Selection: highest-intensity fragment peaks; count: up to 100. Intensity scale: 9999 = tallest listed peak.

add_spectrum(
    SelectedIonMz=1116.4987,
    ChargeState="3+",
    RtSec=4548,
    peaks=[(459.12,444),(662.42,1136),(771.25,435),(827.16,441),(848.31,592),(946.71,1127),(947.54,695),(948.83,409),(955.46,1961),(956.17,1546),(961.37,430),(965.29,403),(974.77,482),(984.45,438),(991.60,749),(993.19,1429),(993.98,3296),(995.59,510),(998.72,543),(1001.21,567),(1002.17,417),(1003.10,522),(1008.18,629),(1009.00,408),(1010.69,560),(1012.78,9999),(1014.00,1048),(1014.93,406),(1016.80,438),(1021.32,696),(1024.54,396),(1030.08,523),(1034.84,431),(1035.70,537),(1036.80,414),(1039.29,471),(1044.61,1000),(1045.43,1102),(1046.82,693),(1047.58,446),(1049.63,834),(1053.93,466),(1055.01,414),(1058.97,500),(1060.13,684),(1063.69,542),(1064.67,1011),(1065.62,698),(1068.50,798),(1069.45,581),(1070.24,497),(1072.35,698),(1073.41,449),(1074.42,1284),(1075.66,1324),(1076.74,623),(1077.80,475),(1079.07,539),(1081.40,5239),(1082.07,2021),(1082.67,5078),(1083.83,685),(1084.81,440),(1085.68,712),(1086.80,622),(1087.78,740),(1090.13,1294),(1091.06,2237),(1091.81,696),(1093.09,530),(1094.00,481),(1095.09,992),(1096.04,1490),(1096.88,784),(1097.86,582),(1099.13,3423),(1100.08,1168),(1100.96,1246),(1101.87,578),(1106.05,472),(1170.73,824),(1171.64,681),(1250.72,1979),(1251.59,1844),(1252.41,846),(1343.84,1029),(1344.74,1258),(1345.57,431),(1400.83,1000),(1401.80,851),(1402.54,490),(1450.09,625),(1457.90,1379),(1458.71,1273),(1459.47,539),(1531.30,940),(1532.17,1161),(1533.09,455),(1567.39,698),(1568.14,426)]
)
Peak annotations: 662.42 is b6 or y11++, 827.16 is y14++, 1012.78 is b17++, 1106.05 is y19++, 1170.73 is y20++ or b20-H2O++, 1250.72 is y21++ or b21-H2O++, 1343.84 is y22++ or b23-H2O++, 1400.83 is y23++, 1457.90 is y24++, 1531.30 is y25++
Best match: (+57.02)-ASAFNNWC(+57.02)ENAEEDLSEPVHC(+57.02)VSLNEIR
Confidence: doubtful, 35%
Other contenders: another sequence or form (leaning, 65%)
Observed mass: 3346.474 Da

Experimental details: Proteolytic enzyme: trypsin. Fragmentation: CID. The fragment scans are low resolution (about ±0.5 m/z).